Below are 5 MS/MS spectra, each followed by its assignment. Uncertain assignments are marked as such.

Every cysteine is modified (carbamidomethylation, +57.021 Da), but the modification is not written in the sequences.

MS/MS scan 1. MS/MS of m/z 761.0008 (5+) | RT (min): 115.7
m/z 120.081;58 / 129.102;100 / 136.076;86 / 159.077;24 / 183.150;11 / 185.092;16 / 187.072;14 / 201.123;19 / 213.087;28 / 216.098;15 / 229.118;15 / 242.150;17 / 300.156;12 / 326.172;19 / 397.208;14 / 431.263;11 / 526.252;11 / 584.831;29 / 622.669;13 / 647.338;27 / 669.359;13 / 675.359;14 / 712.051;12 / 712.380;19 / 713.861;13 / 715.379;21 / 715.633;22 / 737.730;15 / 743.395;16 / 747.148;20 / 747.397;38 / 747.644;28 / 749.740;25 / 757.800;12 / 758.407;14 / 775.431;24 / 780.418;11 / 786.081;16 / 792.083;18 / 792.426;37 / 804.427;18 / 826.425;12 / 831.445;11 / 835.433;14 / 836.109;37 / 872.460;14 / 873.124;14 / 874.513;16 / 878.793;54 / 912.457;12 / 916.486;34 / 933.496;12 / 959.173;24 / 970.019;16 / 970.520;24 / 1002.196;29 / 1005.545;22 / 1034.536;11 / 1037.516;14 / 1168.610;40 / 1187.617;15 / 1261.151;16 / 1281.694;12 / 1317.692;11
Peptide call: DAIQKHFKSLPVNEKEIMTYFIYMVKTN[Deamidated]GNKL - very likely, 85%; or another sequence or form - long shot, 15%
Chemical formula: C174H274N42O49S2 | Theoretical neutral mass: 3799.9681 Da | Mass error: -0.1 ppm | Backbone bonds with an ion: 12 of 31 | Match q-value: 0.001 | Organism: Trichoplusia ni
Fragment annotation:
m/z 120.081;58 "immonium F" / 129.102;100 "unknown" / 136.076;86 "immonium Y" / 159.077;24 "a2" / 183.150;11 "unknown" / 185.092;16 "unknown" / 187.072;14 "b2" / 201.123;19 "unknown" / 213.087;28 "unknown" / 216.098;15 "unknown" / 229.118;15 "unknown" / 242.150;17 "unknown" / 300.156;12 "b3" / 326.172;19 "unknown" / 397.208;14 "unknown" / 431.263;11 "y4" / 526.252;11 "unknown" / 584.831;29 "b10(2+)" / 622.669;13 "unknown" / 647.338;27 "y6" / 669.359;13 "unknown" / 675.359;14 "b6-18" / 712.051;12 "unknown" / 712.380;19 "unknown" / 713.861;13 "unknown" / 715.379;21 "unknown" / 715.633;22 "unknown" / 737.730;15 "unknown" / 743.395;16 "unknown" / 747.148;20 "unknown" / 747.397;38 "unknown" / 747.644;28 "unknown" / 749.740;25 "unknown" / 757.800;12 "unknown" / 758.407;14 "y7-17" / 775.431;24 "y7" / 780.418;11 "unknown" / 786.081;16 "unknown" / 792.083;18 "unknown" / 792.426;37 "unknown" / 804.427;18 "b14(2+)" / 826.425;12 "unknown" / 831.445;11 "unknown" / 835.433;14 "unknown" / 836.109;37 "unknown" / 872.460;14 "unknown" / 873.124;14 "unknown" / 874.513;16 "y8" / 878.793;54 "unknown" / 912.457;12 "y15(2+)" / 916.486;34 "unknown" / 933.496;12 "unknown" / 959.173;24 "unknown" / 970.019;16 "unknown" / 970.520;24 "unknown" / 1002.196;29 "unknown" / 1005.545;22 "y9" / 1034.536;11 "unknown" / 1037.516;14 "unknown" / 1168.610;40 "y10" / 1187.617;15 "unknown" / 1261.151;16 "unknown" / 1281.694;12 "y11" / 1317.692;11 "unknown"

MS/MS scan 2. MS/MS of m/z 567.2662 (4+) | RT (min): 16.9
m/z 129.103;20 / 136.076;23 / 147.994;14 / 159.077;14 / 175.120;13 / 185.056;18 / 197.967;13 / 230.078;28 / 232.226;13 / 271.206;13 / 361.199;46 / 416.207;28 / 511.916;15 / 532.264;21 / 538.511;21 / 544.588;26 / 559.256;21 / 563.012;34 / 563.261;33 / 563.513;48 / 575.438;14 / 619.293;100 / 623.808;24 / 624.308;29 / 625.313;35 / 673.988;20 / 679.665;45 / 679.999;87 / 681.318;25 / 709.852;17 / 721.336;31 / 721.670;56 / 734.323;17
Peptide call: DNYNRNKDNRNKN[Deamidated]SGNWR - very likely, 90%
Chemical formula: C91H140N36O33 | Theoretical neutral mass: 2265.0384 Da | Mass error: -1.2 ppm | Backbone bonds with an ion: 10 of 17 | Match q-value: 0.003 | Organism: Trichoplusia ni
Fragment annotation:
m/z 129.103;20 "unknown" / 136.076;23 "immonium Y" / 147.994;14 "unknown" / 159.077;14 "unknown" / 175.120;13 "y1" / 185.056;18 "unknown" / 197.967;13 "unknown" / 230.078;28 "b2" / 232.226;13 "unknown" / 271.206;13 "unknown" / 361.199;46 "y2" / 416.207;28 "y10(3+)" / 511.916;15 "unknown" / 532.264;21 "y4" / 538.511;21 "y17(4+)" / 544.588;26 "unknown" / 559.256;21 "unknown" / 563.012;34 "p-17(4+)" / 563.261;33 "p-17(4+) 13C" / 563.513;48 "p-17(4+) 13C2" / 575.438;14 "unknown" / 619.293;100 "y5" / 623.808;24 "y10(2+)" / 624.308;29 "y10(2+) 13C" / 625.313;35 "y15(3+)" / 673.988;20 "unknown" / 679.665;45 "y16(3+)" / 679.999;87 "y16(3+) 13C" / 681.318;25 "y11(2+)" / 709.852;17 "unknown" / 721.336;31 "unknown" / 721.670;56 "unknown" / 734.323;17 "y6"

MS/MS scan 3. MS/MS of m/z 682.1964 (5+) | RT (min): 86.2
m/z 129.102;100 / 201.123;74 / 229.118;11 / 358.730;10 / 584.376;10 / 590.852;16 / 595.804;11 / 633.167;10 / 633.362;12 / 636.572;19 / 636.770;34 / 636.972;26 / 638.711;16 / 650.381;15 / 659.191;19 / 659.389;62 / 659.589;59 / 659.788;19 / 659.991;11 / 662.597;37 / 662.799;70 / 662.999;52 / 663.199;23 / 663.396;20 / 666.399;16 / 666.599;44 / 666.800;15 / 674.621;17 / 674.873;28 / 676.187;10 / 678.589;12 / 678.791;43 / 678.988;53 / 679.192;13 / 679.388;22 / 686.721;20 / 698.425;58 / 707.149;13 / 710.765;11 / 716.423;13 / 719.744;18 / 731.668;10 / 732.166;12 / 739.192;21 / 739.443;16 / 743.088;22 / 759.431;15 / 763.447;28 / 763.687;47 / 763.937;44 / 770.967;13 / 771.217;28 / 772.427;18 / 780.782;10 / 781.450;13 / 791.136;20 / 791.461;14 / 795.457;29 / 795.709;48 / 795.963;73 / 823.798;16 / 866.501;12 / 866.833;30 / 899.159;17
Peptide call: DIKKVKPEEIAVPRLQS[Phospho]PLNILERRKSVA - toss-up, 60%; or another sequence or form - toss-up, 40%
Fragment annotation:
m/z 129.102;100 "unknown" / 201.123;74 "a2" / 229.118;11 "b2" / 358.730;10 "y6(2+)" / 584.376;10 "b5" / 590.852;16 "b10(2+)" / 595.804;11 "unknown" / 633.167;10 "unknown" / 633.362;12 "unknown" / 636.572;19 "y27(5+)" / 636.770;34 "y27(5+) 13C" / 636.972;26 "y27(5+) 13C2" / 638.711;16 "unknown" / 650.381;15 "unknown" / 659.191;19 "y28(5+)" / 659.389;62 "y28(5+) 13C" / 659.589;59 "y28(5+) 13C2" / 659.788;19 "y28(5+) 13C3" / 659.991;11 "unknown" / 662.597;37 "p-98(5+)" / 662.799;70 "p-98(5+) 13C" / 662.999;52 "p-98(5+) 13C2" / 663.199;23 "p-98(5+) 13C3" / 663.396;20 "unknown" / 666.399;16 "unknown" / 666.599;44 "unknown" / 666.800;15 "unknown" / 674.621;17 "unknown" / 674.873;28 "unknown" / 676.187;10 "unknown" / 678.589;12 "p-18(5+)" / 678.791;43 "p-17(5+)" / 678.988;53 "p-17(5+) 13C" / 679.192;13 "p-17(5+) 13C2" / 679.388;22 "p-17(5+) 13C3" / 686.721;20 "unknown" / 698.425;58 "y12(2+)" / 707.149;13 "unknown" / 710.765;11 "unknown" / 716.423;13 "unknown" / 719.744;18 "unknown" / 731.668;10 "unknown" / 732.166;12 "unknown" / 739.192;21 "unknown" / 739.443;16 "unknown" / 743.088;22 "y19(3+)" / 759.431;15 "unknown" / 763.447;28 "unknown" / 763.687;47 "unknown" / 763.937;44 "unknown" / 770.967;13 "unknown" / 771.217;28 "unknown" / 772.427;18 "unknown" / 780.782;10 "y20(3+)" / 781.450;13 "unknown" / 791.136;20 "unknown" / 791.461;14 "unknown" / 795.457;29 "unknown" / 795.709;48 "unknown" / 795.963;73 "unknown" / 823.798;16 "y21(3+)" / 866.501;12 "unknown" / 866.833;30 "unknown" / 899.159;17 "y23(3+)"

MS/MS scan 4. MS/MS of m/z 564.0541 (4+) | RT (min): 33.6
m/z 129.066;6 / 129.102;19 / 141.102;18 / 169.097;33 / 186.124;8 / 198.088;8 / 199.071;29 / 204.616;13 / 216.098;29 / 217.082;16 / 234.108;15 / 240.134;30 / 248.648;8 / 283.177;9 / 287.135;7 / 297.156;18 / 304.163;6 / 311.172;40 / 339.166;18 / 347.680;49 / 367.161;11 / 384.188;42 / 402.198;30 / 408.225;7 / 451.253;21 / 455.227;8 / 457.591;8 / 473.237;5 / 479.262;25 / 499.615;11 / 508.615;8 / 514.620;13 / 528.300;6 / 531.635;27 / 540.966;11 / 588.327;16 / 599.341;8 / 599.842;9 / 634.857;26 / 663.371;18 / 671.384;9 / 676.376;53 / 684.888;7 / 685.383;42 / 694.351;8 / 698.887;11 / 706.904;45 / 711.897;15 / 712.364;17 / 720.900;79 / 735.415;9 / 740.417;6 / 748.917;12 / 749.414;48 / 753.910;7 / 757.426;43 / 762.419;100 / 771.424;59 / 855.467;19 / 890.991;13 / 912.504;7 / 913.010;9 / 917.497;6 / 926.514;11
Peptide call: KKDRIREEAAATATPAAAPAQS - near certain, 99%
Chemical formula: C94H161N31O33 | Theoretical neutral mass: 2252.1873 Da | Mass error: -0.0 ppm | Backbone bonds with an ion: 11 of 21 | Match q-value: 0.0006 | Organism: Trichoplusia ni | Termini: one end was not made by the enzyme
Fragment annotation:
m/z 129.066;6 "unknown" / 129.102;19 "b2(2+)" / 141.102;18 "int(PA-28)" / 169.097;33 "int(PA)" / 186.124;8 "unknown" / 198.088;8 "unknown" / 199.071;29 "unknown" / 204.616;13 "unknown" / 216.098;29 "y2-18" / 217.082;16 "y2-17" / 234.108;15 "y2" / 240.134;30 "int(PAA)" / 248.648;8 "unknown" / 283.177;9 "unknown" / 287.135;7 "y3-18" / 297.156;18 "int(PAQ)" / 304.163;6 "unknown" / 311.172;40 "int(PAAA)" / 339.166;18 "unknown" / 347.680;49 "unknown" / 367.161;11 "unknown" / 384.188;42 "y4-18" / 402.198;30 "y4" / 408.225;7 "int(PAAAP)" / 451.253;21 "unknown" / 455.227;8 "y5-18" / 457.591;8 "unknown" / 473.237;5 "y5" / 479.262;25 "int(PAAAPA)" / 499.615;11 "unknown" / 508.615;8 "unknown" / 514.620;13 "b14(3+)" / 528.300;6 "b8(2+)" / 531.635;27 "unknown" / 540.966;11 "unknown" / 588.327;16 "unknown" / 599.341;8 "b10(2+)" / 599.842;9 "b10(2+) 13C" / 634.857;26 "b11(2+)" / 663.371;18 "unknown" / 671.384;9 "unknown" / 676.376;53 "b12-18(2+)" / 684.888;7 "unknown" / 685.383;42 "b12(2+)" / 694.351;8 "y8-18" / 698.887;11 "unknown" / 706.904;45 "unknown" / 711.897;15 "b13-18(2+)" / 712.364;17 "y8" / 720.900;79 "b13(2+)" / 735.415;9 "unknown" / 740.417;6 "unknown" / 748.917;12 "unknown" / 749.414;48 "unknown" / 753.910;7 "unknown" / 757.426;43 "unknown" / 762.419;100 "b14-18(2+)" / 771.424;59 "b14(2+)" / 855.467;19 "b16(2+)" / 890.991;13 "b17(2+)" / 912.504;7 "unknown" / 913.010;9 "unknown" / 917.497;6 "b18-18(2+)" / 926.514;11 "b18(2+)"

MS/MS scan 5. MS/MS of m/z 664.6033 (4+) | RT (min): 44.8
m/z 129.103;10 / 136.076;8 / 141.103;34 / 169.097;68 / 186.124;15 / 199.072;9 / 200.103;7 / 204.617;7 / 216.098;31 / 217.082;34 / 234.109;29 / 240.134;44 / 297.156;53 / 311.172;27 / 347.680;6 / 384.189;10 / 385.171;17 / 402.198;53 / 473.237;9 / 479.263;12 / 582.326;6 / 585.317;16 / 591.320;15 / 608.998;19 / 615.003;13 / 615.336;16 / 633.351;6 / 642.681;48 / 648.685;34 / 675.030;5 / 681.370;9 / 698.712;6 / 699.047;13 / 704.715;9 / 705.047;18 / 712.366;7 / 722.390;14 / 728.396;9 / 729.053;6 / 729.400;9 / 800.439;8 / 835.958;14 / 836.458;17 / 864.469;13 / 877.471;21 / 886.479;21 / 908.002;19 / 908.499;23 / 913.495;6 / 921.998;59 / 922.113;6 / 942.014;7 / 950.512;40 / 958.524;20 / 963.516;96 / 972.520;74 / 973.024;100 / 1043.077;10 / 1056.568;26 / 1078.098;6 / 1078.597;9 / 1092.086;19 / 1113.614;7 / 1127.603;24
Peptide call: MGTLKKDRIREEAAATATPAAAPAQS - very likely, 90%
Chemical formula: C111H191N35O38S | Theoretical neutral mass: 2654.3810 Da | Mass error: +1.2 ppm | Backbone bonds with an ion: 10 of 25 | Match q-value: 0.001 | Organism: Trichoplusia ni | Termini: one end was not made by the enzyme
Fragment annotation:
m/z 129.103;10 "unknown" / 136.076;8 "unknown" / 141.103;34 "int(PA-28)" / 169.097;68 "int(PA)" / 186.124;15 "unknown" / 199.072;9 "unknown" / 200.103;7 "int(AQ)" / 204.617;7 "unknown" / 216.098;31 "y2-18" / 217.082;34 "y2-17" / 234.109;29 "y2" / 240.134;44 "int(PAA)" / 297.156;53 "int(PAQ)" / 311.172;27 "int(PAAA)" / 347.680;6 "unknown" / 384.189;10 "y4-18" / 385.171;17 "y4-17" / 402.198;53 "y4" / 473.237;9 "y5" / 479.263;12 "int(PAAAPA)" / 582.326;6 "unknown" / 585.317;16 "unknown" / 591.320;15 "b16(3+)" / 608.998;19 "unknown" / 615.003;13 "b17(3+)" / 615.336;16 "b17(3+) 13C" / 633.351;6 "unknown" / 642.681;48 "unknown" / 648.685;34 "b18(3+)" / 675.030;5 "unknown" / 681.370;9 "unknown" / 698.712;6 "unknown" / 699.047;13 "unknown" / 704.715;9 "b20(3+)" / 705.047;18 "b20(3+) 13C" / 712.366;7 "y8" / 722.390;14 "unknown" / 728.396;9 "b21(3+)" / 729.053;6 "unknown" / 729.400;9 "b12(2+)" / 800.439;8 "b14(2+)" / 835.958;14 "b15(2+)" / 836.458;17 "b15(2+) 13C" / 864.469;13 "unknown" / 877.471;21 "b16-18(2+)" / 886.479;21 "b16(2+)" / 908.002;19 "unknown" / 908.499;23 "unknown" / 913.495;6 "b8-17" / 921.998;59 "b17(2+)" / 922.113;6 "unknown" / 942.014;7 "unknown" / 950.512;40 "unknown" / 958.524;20 "unknown" / 963.516;96 "b18-18(2+)" / 972.520;74 "b18(2+)" / 973.024;100 "b18(2+) 13C" / 1043.077;10 "unknown" / 1056.568;26 "b20(2+)" / 1078.098;6 "unknown" / 1078.597;9 "unknown" / 1092.086;19 "b21(2+)" / 1113.614;7 "unknown" / 1127.603;24 "b22(2+)"

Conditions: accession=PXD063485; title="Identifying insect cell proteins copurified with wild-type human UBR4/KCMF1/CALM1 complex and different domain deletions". Sample species: Trichoplusia ni. Experimental condition: strain: High Five cells; material: purified recombinant human UBR4/KCMF1/CALM1 complex with copurified insect proteins; extract: HisTrap affinity and size-exclusion purification. The proteins underwent Asp-N digestion. How were the spectra acquired? On Orbitrap Exploris 480, using HCD.